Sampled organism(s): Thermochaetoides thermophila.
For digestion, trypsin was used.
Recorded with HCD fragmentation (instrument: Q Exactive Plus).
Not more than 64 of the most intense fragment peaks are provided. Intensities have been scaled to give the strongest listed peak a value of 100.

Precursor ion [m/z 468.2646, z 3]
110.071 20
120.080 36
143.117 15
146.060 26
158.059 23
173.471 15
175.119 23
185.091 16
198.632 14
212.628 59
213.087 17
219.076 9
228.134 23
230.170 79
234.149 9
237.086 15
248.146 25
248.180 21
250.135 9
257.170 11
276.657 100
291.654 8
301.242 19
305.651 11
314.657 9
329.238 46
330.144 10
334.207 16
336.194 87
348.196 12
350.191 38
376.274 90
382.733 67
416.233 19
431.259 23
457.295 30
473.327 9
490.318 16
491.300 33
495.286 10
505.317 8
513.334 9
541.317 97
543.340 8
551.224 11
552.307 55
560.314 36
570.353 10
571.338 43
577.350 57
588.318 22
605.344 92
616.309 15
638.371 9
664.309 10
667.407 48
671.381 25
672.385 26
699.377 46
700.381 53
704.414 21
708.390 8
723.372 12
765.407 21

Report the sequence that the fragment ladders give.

The precursor has m/z 468.2646 and charge 3+, which gives a neutral mass of 1401.772 Da.

y ions, from the C-terminus, starting at water plus a proton (19.018):
y1 376.274: +357.256 = K(+229.16)
y2 491.300: +115.026 = D
y3 605.344: +114.044 = N
y4 704.414: +99.070 = V
From the last y ion to the intact peptide (MH+): 698.37 = a gap (residues unknown)

Start at 1.007 (a proton) and follow the b series from the N-terminus:
b2 495.286: +494.279 = a gap that could be H + Q, after taking off the terminal +229.16
b3 552.307: +57.021 = G
b4 699.377: +147.070 = F

Sequence with mass gaps: (494.279 Da)GFVNDK[TMT6plex].

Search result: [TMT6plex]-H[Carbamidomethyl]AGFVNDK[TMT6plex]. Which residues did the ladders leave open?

[TMT6plex]-H[Carbamidomethyl]A weighs 494.280, for the gap of 494.279.
Its calculated mass is 1401.777 Da, and the precursor gives 1401.772.

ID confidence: 90%
Assigned peaks: H immonium at 110.071 | F immonium at 120.080 | b(1) 2+ at 212.628 | tag ion at 230.170 | b(2) 2+ at 248.146 | b(3) 2+ at 276.657 | b(4) 2+ at 350.191 | y(1) at 376.274 | y(2) at 491.300 | b(2) at 495.286 | b(3) at 552.307 | y(3)-NH3 at 588.318 | y(3) at 605.344 | a(4) at 671.381 | b(4) at 699.377 | y(4) at 704.414